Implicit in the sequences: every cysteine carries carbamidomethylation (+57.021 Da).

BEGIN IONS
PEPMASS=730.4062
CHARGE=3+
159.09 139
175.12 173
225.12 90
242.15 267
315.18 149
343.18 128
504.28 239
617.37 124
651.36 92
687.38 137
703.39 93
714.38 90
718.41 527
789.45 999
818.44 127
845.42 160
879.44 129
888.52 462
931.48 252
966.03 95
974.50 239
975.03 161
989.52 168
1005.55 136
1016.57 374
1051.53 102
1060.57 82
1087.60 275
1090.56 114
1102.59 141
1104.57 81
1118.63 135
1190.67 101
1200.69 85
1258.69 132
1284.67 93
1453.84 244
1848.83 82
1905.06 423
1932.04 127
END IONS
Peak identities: none
Match: unassigned
Precursor neutral mass: 2188.197 Da

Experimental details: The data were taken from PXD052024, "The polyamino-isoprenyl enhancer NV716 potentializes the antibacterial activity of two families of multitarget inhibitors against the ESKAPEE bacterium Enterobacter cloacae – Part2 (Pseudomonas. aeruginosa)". organism=Pseudomonas aeruginosa BWHPSA046. Target proteins of the cyclophostin/cyclipostin analog inhibitor probe CyC32yne were captured from a total lysate of Pseudomonas aeruginosa PAO1 by click-chemistry activity-based protein profiling. Probe-treated lysate was compared with a DMSO control lysate by label-free proteomics. Recorded for this sample: strain: PAO1; material: total cell lysate; extract: streptavidin enrichment of desthiobiotin-clicked proteins. Digestion enzyme: trypsin. Acquisition was done on Q Exactive Plus. Fragment peaks have been charge-reduced to 1+ wherever their charge could be determined.